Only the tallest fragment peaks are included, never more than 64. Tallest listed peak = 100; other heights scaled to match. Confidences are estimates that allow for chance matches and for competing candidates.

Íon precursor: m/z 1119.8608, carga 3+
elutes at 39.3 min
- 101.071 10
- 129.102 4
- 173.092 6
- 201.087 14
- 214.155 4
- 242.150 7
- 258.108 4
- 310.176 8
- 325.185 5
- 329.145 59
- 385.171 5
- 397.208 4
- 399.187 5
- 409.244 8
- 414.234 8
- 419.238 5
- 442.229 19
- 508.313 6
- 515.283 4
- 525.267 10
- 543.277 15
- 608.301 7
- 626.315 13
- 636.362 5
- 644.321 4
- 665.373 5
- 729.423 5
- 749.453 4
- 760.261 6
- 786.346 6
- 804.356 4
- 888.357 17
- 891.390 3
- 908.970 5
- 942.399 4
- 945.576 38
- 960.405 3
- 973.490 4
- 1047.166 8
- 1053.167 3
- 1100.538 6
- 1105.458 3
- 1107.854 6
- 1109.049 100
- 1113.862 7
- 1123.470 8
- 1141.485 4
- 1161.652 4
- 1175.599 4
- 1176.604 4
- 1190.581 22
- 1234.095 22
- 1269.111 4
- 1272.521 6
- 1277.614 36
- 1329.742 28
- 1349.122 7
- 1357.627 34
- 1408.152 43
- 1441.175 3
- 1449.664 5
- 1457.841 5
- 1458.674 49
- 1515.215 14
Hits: {"AEQLTTC(+57.02)SSYPSSEDEDKPATDPVLQVVYK": 0.99}
Modified residues: carbamidomethylation on C7
Formula: C144H225N35O55S
Calculated mass: 3356.5606 Da
Mass error: -0.0 ppm
Cleavages seen: 19 of 29
Order taken from the database: A1-E2, P11-S13, D15-D17, P19-A20, T21-D22, P23-V24, L25-Q26, Y29-K30
Labelled peaks: 310.176 = y2 | 409.244 = y3 | 508.313 = y4 | 749.453 = y6 | 945.576 = y8 | 1161.652 = y10 | 1329.742 = y12 | 665.373 = y12(2+) | 1457.841 = y13 | 729.423 = y13(2+) | 908.970 = y16(2+) | 973.490 = y17(2+) | 1109.049 = y20(2+) | 1190.581 = y21(2+) | 1234.095 = y22(2+) | 1277.614 = y23(2+) | 1357.627 = y24(2+) | 1408.152 = y25(2+) | 1458.674 = y26(2+) | 1515.215 = y27(2+) | 1053.167 = y28(3+) | 201.087 = b2 | 329.145 = b3 | 442.229 = b4 | 543.277 = b5 | 644.321 = b6 | 804.356 = b7 | 891.390 = b8 | 1141.485 = b10 | 129.102 = y1-H2O | 1100.538 = y20-NH3(2+) | 1349.122 = y24-NH3(2+) | 1449.664 = y26-H2O(2+) | 525.267 = b5-H2O | 626.315 = b6-H2O | 786.346 = b7-H2O | 960.405 = b9-H2O | 1123.470 = b10-H2O | 173.092 = a2 | 414.234 = a4 | 515.283 = a5 | 1113.862 = parent-H2O(3+) | 214.155 = int. QL-CO | 242.150 = int. QL | 258.108 = int. EQ | 385.171 = int. PATD | 101.071 = imm. Q

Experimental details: The sample: run type: standard. Fragmentation by HCD. Origin: chemical peptide synthesis.